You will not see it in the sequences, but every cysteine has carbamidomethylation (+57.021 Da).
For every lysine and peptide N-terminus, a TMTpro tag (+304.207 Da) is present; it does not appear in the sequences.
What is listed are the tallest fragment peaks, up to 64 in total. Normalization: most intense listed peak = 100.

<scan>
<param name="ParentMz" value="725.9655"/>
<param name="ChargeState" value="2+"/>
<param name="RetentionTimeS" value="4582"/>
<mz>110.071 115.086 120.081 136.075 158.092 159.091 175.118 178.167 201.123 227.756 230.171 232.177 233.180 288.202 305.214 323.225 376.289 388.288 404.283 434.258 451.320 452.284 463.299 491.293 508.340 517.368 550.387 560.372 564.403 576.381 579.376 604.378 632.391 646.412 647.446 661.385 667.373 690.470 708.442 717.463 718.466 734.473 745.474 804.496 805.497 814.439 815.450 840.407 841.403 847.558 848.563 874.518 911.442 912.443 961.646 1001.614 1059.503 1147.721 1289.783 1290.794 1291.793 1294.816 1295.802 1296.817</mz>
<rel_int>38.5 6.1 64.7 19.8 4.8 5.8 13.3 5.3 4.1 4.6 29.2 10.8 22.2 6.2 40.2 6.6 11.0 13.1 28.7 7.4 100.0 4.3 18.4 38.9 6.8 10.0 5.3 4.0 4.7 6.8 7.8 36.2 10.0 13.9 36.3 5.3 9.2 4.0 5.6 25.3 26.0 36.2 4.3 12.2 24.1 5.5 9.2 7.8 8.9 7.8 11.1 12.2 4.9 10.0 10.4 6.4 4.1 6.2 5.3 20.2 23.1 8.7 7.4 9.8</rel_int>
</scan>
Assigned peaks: 451.32 -> y1, 550.39 -> y2, 647.45 -> y3, 734.47 -> y4, 847.56 -> y5, 491.29 -> b1, 604.38 -> b2, 717.46 -> b3, 804.50 -> b4, 463.30 -> a1, 576.38 -> a2, 159.09 -> imm(W), 305.21 -> cleaved tag
Putative peptide: WLISPVK
Match probability: 99%
Modified residues: only the fixed ones
Error: -2.8 ppm
Share of listed intensity explained: 38%
Source protein: Holliday junction recognition protein (HJURP, Q8NCD3)
Residues: 409-415
Order taken from the database: none

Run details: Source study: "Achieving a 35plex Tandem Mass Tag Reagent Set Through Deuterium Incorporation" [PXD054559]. Sample organism: Homo sapiens. Sample conditions: material: cells. The digesting enzyme was trypsin. The fragments were produced by HCD.